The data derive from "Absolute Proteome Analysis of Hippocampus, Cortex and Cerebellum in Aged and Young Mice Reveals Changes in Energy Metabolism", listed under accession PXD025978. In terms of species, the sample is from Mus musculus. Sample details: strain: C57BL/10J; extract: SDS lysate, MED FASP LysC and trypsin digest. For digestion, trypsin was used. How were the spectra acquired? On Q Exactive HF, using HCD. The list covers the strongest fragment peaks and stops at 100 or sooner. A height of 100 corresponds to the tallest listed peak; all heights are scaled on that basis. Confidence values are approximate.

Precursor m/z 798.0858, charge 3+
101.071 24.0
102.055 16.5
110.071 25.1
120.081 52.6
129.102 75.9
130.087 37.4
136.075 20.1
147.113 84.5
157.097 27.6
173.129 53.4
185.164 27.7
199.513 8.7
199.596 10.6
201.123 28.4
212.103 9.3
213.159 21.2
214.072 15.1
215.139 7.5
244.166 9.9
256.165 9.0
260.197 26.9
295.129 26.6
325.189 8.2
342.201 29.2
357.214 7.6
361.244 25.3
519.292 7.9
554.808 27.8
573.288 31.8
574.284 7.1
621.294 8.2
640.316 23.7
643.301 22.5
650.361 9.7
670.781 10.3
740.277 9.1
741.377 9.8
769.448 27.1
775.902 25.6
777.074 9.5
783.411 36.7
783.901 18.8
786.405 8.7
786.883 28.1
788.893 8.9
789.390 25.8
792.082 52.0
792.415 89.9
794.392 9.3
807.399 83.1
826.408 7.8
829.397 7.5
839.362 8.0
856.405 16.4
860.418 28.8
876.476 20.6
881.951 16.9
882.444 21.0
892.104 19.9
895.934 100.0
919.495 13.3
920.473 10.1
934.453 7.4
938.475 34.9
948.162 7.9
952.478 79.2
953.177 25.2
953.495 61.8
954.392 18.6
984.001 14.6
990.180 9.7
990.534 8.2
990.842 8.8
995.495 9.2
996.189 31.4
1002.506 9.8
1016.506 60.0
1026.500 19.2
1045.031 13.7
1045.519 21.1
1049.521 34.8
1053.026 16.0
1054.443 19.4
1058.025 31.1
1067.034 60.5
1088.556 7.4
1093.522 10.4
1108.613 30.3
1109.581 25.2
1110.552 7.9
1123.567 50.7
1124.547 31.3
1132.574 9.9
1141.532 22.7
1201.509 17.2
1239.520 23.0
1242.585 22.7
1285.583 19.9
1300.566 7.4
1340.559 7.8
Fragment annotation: 147.113 is y1 +K | 260.197 is y2 +L | 361.244 is y3 +T | 786.883 is b14^2 | 860.418 is b15^2 +F | 895.934 is b16^2 +A | 952.478 is b17^2 +I | 1016.506 is b18^2 +Q | 1067.034 is b19^2 +T | 1123.567 is b20^2 +L | 129.102 is y1-18 | 130.087 is y1-17 | 1058.025 is b19-18^2 | 792.082 is precursor-18^3 | 792.415 is precursor-17^3 | 101.071 is Imm-Q | 102.055 is Imm-E | 120.081 is Imm-F
Interpretation: TGSERVAQQCRENIFAIQTLK
Confidence: good
Modified residues: none
Chemical formula: C101H170N32O33S
Mass error: +1.1 ppm
Share of listed intensity explained: 38%
Backbone bonds with an ion: 7 of 20
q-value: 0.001
Protein match: Epsin-2 (Epn2, Q8CHU3)